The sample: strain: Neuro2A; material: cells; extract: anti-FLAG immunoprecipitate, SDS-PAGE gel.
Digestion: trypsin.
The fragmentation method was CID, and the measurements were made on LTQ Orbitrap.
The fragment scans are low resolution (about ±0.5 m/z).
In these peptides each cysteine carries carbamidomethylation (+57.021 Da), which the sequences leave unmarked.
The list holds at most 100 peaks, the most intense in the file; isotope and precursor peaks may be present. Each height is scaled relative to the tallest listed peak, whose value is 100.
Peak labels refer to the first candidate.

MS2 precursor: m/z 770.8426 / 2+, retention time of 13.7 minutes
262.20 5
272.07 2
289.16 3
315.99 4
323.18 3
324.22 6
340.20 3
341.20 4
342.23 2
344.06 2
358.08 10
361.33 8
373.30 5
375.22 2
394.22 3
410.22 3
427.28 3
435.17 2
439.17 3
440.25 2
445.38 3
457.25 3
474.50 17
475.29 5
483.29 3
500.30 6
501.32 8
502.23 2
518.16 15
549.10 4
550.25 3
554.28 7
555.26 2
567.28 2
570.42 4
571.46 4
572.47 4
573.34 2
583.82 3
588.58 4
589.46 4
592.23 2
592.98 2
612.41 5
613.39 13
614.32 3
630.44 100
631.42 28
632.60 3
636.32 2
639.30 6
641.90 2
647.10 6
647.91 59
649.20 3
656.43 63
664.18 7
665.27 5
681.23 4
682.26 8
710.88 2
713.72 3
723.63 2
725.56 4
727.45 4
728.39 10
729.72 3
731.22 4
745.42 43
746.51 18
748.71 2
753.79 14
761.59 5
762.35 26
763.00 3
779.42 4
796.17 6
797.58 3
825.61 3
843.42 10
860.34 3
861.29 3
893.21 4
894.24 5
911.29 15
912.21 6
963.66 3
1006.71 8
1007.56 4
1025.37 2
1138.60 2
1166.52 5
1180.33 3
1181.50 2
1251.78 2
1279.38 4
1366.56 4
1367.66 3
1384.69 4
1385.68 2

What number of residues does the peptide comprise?
Its length is 12 residues.

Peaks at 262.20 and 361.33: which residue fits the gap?
The residue matching the gap of 99.13 is valine (V), residue mass 99.07.

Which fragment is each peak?
262.20 y2, 361.33 y3, 630.44 y5, 745.42 y6, 656.43 y10^2, 358.08 b3, 518.16 b4, 681.23 b5, 796.17 b6, 911.29 b7, 1366.56 b11, 612.41 y5-H2O, 613.39 y5-NH3, 727.45 y6-H2O, 728.39 y6-NH3, 843.42 y7-NH3, 1166.52 y9-NH3, 340.20 b3-H2O, 664.18 b5-NH3, 893.21 b7-H2O, 894.24 b7-NH3, 614.32 y5-NH3 13C, 631.42 y5 13C, 746.51 y6 13C, 912.21 b7 13C, 1367.66 b11 13C

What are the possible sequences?
- NDQCYDDIRVSR, probability 99%

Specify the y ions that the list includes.
y2, y3, y5, y6 and y10.

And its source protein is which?
Coronin-1C (Coro1c, Q9WUM4), residues 20 to 31.

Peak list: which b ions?
b3, b4, b5, b6, b7 and b11.

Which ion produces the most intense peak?
The peak at m/z 630.44 is y5: the last 5 residues (IRVSR), charge 1+.